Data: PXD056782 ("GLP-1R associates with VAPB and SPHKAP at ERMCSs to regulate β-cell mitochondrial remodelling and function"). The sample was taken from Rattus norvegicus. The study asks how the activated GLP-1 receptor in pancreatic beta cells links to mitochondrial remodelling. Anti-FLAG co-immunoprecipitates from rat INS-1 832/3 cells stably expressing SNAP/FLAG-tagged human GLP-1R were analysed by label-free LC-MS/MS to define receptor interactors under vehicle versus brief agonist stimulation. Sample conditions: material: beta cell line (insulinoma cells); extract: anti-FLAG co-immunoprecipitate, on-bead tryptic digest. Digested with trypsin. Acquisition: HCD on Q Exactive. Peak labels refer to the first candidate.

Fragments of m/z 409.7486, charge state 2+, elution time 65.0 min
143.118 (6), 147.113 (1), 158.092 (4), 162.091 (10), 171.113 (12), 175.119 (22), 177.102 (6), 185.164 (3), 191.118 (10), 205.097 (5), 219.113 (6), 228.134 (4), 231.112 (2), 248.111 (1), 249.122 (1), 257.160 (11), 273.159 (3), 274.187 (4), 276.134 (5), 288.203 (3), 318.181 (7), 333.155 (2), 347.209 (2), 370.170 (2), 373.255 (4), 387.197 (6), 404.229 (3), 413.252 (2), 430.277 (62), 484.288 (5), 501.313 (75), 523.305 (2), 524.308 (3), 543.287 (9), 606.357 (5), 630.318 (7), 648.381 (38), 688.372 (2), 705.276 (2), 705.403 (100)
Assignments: y1 175.119 | y2 274.187 | y3 373.255 | y4 430.277 | y5 501.313 | y6 648.381 | y7 705.403 | b2 171.113 | b3 318.181 | y1-NH3 158.092 | y2-NH3 257.160 | y4-NH3 413.252 | y5-NH3 484.288 | y7-NH3 688.372 | a2 143.118 | internal-GF-CO 177.102 | internal-FA-CO 191.118 | internal-GF 205.097 | internal-FA 219.113 | internal-AGV 228.134 | internal-GFA 276.134 | internal-GFAG 333.155
First choice: LGFAGVVR - very high
Calculated mass: 817.4810 Da; Intensity explained: 86%; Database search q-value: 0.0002; From protein: T-complex protein 1 subunit epsilon (Cct5, Q68FQ0); Position in protein: 353-360; Order not fixed by the main ion series: none